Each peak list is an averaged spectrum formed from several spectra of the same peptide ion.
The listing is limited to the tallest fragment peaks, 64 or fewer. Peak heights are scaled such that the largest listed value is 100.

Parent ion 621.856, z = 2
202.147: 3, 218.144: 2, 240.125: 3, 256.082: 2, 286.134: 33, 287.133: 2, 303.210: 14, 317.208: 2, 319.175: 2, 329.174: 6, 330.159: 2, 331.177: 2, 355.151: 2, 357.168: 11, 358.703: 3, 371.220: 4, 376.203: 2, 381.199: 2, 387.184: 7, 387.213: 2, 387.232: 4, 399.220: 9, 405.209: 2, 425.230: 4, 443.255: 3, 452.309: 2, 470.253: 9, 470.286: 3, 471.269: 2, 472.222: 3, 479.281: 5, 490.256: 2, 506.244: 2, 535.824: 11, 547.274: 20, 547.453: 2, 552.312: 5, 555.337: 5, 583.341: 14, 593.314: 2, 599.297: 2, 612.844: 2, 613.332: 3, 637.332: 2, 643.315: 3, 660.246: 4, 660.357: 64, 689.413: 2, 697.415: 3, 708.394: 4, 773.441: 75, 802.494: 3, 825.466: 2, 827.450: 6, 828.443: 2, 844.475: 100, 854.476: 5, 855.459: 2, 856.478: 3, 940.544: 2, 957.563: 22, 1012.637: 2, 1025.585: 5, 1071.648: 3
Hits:
  GDLLALLEDKR - 0.99
Modified residues: none
Elemental formula: C54H95N15O18
Share of listed intensity explained: 77%
Bond coverage: 8 of 10
Residues the ladder does not order: G1-D2, K10-R11
Fragment annotation: 844.475 (y(7)), 773.441 (y(6)), 660.357 (y(5)), 286.134 (b(3)), 957.563 (y(8)), 547.274 (y(4)), 583.341 (b(6)), 303.210 (y(2)), 535.824 (y(9)^2), 399.220 (b(4)), 470.253 (b(5)), 827.450 (y(7)-17), 555.337 (a(6)), 479.281 (y(8)^2), 371.220 (a(4)), 387.232 (y(6)^2), 470.286 (y(8)-18^2), 613.332 (precursor-17^2), 828.443 (y(7)-17 13C), 940.544 (y(8)-17), 287.133 (b(3) 13C), 612.844 (precursor-18^2), 825.466 (b(8))

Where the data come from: The sample derives from Zea mays. How were the ions fragmented? By CID.